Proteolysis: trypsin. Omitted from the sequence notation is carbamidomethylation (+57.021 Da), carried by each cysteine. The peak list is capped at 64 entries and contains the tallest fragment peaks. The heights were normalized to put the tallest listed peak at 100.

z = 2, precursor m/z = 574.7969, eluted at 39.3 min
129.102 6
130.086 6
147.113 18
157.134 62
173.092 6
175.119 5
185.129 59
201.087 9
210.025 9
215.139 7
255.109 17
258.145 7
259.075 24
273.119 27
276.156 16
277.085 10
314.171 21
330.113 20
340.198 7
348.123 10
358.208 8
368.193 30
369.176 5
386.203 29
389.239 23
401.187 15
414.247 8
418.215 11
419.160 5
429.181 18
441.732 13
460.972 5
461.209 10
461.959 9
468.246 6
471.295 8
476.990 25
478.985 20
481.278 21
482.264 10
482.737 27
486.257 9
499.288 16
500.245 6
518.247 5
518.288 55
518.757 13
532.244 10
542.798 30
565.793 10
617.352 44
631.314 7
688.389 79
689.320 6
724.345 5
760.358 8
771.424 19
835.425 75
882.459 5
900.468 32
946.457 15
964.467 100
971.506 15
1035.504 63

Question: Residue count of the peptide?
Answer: It has 10 residues.

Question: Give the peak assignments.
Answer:
147.11: y1 +K
276.16: y2 +E
389.24: y3 +L
518.29: y4 +E
617.35: y5 +V
688.39: y6 +A
835.43: y7 +M[+15.9949]
418.22: y7++
964.47: y8 +E
482.74: y8++
1035.50: y9 +A
185.13: b2 +LA
314.17: b3 +E
461.21: b4 +M[+15.9949]
532.24: b5 +A
631.31: b6 +V
760.36: b7 +E
129.10: y1-H2O
130.09: y1-NH3
258.15: y2-H2O
771.42: y7-CH4SO
900.47: y8-CH4SO
946.46: y8-H2O
971.51: y9-CH4SO
468.25: b5-CH4SO
157.13: a2
542.80: p-CH4SO++
565.79: p-H2O++
173.09: int(AE-CO)
201.09: int(AE)
259.08: int(EM[+15.9949]-H2O)
277.09: int(EM[+15.9949])
330.11: int(AEM[+15.9949]-H2O)
348.12: int(AEM[+15.9949])
419.16: int(AEM[+15.9949]A)

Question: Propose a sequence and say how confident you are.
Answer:
#1 LAEM[+15.9949]AVELEK (confidence 0.99)

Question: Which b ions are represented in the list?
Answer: b2, b3, b4, b5, b6 and b7.

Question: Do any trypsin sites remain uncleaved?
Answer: None were missed.